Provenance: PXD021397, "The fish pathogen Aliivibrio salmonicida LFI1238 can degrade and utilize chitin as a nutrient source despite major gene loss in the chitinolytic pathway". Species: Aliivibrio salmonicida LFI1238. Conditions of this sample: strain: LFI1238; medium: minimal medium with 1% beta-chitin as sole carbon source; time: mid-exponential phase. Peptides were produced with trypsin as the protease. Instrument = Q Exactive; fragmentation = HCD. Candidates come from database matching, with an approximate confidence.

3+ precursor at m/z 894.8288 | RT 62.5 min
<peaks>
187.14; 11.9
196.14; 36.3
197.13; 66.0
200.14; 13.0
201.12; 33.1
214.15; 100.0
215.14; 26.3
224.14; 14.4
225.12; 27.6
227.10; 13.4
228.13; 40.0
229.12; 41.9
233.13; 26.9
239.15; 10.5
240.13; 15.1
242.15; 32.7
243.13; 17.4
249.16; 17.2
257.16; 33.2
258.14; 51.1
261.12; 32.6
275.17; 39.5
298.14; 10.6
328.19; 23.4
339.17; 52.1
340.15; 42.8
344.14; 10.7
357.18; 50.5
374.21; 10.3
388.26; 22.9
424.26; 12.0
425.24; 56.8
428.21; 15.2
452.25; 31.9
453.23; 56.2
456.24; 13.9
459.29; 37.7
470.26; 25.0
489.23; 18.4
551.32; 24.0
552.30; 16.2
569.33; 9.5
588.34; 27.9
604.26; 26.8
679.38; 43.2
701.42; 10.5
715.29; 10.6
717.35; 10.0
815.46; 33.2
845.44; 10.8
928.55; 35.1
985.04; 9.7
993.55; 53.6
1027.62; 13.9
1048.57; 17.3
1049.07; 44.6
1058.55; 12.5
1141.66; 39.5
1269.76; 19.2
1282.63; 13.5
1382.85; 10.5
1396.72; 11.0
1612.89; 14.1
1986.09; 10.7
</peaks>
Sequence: QIDLVQPYIDDLKNVINIEAIQK
Certainty: 99%
Precursor error: +0.2 ppm; Share of listed intensity explained: 83%; Backbone bonds with an ion: 17 of 22; From protein: Phosphoglucomutase (pgm, B6EHM4); Stretches of unproven order: Q1-I2, P7-I9, Q22-K23
Assigned peaks: {"275.17": "y2", "388.26": "y3", "459.29": "y4", "588.34": "y5", "701.42": "y6", "815.46": "y7", "928.55": "y8", "1027.62": "y9", "1141.66": "y10", "1269.76": "y11", "1382.85": "y12", "1612.89": "y14", "1986.09": "y17", "993.55": "y17^2", "242.15": "b2", "357.18": "b3", "470.26": "b4", "569.33": "b5", "257.16": "y2-H2O", "258.14": "y2-NH3", "985.04": "y17-NH3^2", "1048.57": "y18-H2O^2", "1049.07": "y18-NH3^2", "224.14": "b2-H2O", "225.12": "b2-NH3", "339.17": "b3-H2O", "340.15": "b3-NH3", "452.25": "b4-H2O", "453.23": "b4-NH3", "551.32": "b5-H2O", "552.30": "b5-NH3", "679.38": "b6-H2O", "1282.63": "b11-H2O", "214.15": "a2", "200.14": "int. VQ-CO", "201.12": "int. ID-CO", "215.14": "int. IE-CO", "228.13": "int. VQ", "229.12": "int. ID", "233.13": "int. PY-CO", "243.13": "int. IE", "261.12": "int. PY", "328.19": "int. DLV", "344.14": "int. IDD", "374.21": "int. PYI", "428.21": "int. NIEA", "456.24": "int. DLVQ", "489.23": "int. PYID", "604.26": "int. PYIDD", "717.35": "int. PYIDDL"}